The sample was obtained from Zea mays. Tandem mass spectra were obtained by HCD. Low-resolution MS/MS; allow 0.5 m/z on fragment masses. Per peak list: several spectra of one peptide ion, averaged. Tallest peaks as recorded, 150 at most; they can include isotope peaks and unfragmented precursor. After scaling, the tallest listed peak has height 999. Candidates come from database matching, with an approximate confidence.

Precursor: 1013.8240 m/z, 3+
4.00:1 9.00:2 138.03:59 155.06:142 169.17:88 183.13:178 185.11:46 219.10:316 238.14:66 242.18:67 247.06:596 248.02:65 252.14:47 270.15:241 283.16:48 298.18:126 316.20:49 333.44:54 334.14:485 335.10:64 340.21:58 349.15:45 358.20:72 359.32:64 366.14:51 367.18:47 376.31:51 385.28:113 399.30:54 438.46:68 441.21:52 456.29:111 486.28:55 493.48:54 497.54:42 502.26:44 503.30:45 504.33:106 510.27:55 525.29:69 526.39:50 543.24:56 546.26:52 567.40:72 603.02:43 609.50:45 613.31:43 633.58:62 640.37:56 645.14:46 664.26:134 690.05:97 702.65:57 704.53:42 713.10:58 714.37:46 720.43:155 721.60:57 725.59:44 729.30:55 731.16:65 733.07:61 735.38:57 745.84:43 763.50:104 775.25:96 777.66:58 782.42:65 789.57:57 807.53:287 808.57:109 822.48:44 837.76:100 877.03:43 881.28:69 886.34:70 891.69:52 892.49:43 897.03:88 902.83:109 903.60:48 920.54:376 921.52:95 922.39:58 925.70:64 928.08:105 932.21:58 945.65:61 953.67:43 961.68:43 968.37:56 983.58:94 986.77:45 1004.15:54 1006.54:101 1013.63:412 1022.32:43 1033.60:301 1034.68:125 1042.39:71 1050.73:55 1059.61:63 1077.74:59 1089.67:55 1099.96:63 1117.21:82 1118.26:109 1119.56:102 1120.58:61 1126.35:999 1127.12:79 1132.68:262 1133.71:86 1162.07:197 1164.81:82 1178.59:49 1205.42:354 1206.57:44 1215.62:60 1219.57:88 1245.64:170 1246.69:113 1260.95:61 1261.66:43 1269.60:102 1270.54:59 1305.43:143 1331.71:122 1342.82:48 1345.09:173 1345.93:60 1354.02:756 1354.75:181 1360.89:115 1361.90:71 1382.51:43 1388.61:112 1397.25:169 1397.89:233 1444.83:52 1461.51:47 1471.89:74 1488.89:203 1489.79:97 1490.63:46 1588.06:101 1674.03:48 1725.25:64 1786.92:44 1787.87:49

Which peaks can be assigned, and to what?
376.31 → y(3)
504.33 → y(4)
720.43 → y(6)
807.53 → y(7)
920.54 → y(8)
1033.60 → y(9)
1132.68 → y(10)
1245.64 → y(11)
1360.89 → y(12)
1488.89 → y(13)
1588.06 → y(14)
1077.74 → y(19)++
1126.35 → y(20)++
1162.07 → y(21)++
1205.42 → y(22)++
1269.60 → y(23)++
1305.43 → y(24)++
1354.02 → y(25)++
902.83 → y(25)+++
247.06 → b(2)
334.14 → b(3)
502.26 → b(5)
886.34 → b(9)
1004.15 → b(19)++
486.28 → y(4)-H2O
1342.82 → y(12)-H2O
219.10 → a(2)
1117.21 → b(21)++ or y(20)-H2O++
721.60 → y(6) 13C
808.57 → y(7) 13C
921.52 → y(8) 13C
1034.68 → y(9) 13C
1133.71 → y(10) 13C
1246.69 → y(11) 13C
1361.90 → y(12) 13C
1489.79 → y(13) 13C

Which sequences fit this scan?
M[Oxidation]VSPAESAPANDEHVQDIVILSSEQQTK, confident, 99%

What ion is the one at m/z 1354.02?
m/z 1354.02 is assigned as y(25)++, that is, the last 25 residues (PAESAPANDEHVQDIVILSSEQQTK), charge 2+.